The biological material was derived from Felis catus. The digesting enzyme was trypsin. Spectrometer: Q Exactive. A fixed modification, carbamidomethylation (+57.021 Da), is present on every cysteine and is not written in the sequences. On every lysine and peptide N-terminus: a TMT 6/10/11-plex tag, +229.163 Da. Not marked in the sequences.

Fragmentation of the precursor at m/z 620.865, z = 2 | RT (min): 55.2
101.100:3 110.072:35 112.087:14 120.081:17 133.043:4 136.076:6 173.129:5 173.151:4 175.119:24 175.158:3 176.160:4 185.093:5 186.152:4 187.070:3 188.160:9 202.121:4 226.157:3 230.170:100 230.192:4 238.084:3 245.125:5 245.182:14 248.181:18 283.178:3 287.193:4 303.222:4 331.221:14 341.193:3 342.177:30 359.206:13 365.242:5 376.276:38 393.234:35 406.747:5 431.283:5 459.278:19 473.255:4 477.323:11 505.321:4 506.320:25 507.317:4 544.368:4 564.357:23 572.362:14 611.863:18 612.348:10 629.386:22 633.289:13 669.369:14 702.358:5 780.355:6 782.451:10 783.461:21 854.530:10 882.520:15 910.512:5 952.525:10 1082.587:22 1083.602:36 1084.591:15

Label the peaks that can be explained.
112.087 R-NH3 immonium, 175.119 y1, 230.170 tag ion, 245.125 y2-NH3, 303.222 a1, 331.221 b1, 341.193 y3-H2O, 342.177 y3-NH3, 359.206 y3, 431.283 a2, 459.278 b2, 544.368 a3, 572.362 b3, 611.863 prec-H2O++, 612.348 y6, 629.386 b4, 669.369 y7, 782.451 y8, 783.461 b6, 854.530 a7, 882.520 b7, 910.512 y9

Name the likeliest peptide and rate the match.
TQLGPGVPSR
Estimated confidence: firm, 99%

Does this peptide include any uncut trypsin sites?
No.

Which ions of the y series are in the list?
y1, y3, y6, y7, y8 and y9.

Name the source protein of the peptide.
Ig lambda variable (A0A291NHA2), residues 77 to 86 (not unique: other genes encoding it, 1).

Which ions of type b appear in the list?
b1, b2, b3, b4, b6 and b7.